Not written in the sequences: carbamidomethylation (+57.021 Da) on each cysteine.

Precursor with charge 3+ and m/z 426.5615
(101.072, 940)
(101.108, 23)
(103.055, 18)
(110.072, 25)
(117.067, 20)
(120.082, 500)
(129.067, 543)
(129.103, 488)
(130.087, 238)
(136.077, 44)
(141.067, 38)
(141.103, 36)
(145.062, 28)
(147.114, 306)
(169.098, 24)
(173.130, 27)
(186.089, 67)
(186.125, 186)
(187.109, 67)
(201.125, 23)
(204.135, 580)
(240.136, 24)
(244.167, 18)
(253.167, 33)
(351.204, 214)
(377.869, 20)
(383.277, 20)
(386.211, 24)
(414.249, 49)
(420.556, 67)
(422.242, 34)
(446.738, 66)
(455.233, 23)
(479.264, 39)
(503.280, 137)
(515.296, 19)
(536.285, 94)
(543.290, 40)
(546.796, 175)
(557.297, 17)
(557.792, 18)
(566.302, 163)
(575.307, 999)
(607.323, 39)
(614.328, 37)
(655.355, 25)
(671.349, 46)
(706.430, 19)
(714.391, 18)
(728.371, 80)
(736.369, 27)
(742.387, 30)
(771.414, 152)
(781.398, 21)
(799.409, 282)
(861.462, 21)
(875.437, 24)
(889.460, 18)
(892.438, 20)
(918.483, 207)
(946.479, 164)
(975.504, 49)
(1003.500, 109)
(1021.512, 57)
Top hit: GAGSIREAGGAFGK - 99%
Elemental formula: C54H88N18O18; Calculated mass: 1276.6524 Da; Explained intensity: 85%; Cleavages seen: 12 of 13; Protein: ATPase inhibitor, mitochondrial (ATP5IF1, Q9UII2); Position in protein: 36-49; Species: Homo sapiens; Neutral mass: 1276.663 Da; Order taken from the database: G1-A2
Labelled peaks:
y1+: 147.11
y2+: 204.14
y3+: 351.20
y4+: 422.24
y5+: 479.26
y5++: 240.14
y6+: 536.29
y7+: 607.32
y8+: 736.37
y9++: 446.74
y10++: 503.28
y11++: 546.80
y12++: 575.31
b2+: 129.07
b3+: 186.09
b7+: 671.35
b8+: 742.39
b9+: 799.41
y1-H2O+: 129.10
y1-NH3+: 130.09
y2-H2O+: 186.13
y2-NH3+: 187.11
y9-NH3+: 875.44
y12-H2O++: 566.30
b9-H2O+: 781.40
b11-H2O++: 455.23
a2+: 101.07
a8+: 714.39
a9+: 771.41
precursor-H2O+++: 420.56
int(GS-CO): 117.07
int(GS): 145.06
int(SI-CO): 173.13
int(SI): 201.13
int(GSIR): 414.25
imm. K: 101.11
imm. F: 120.08

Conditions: The origin of the sample is Homo sapiens. Sample conditions: method: Q Exactive, LC-MS/MS. Protein digestion was performed with trypsin. Ions fragmented via HCD.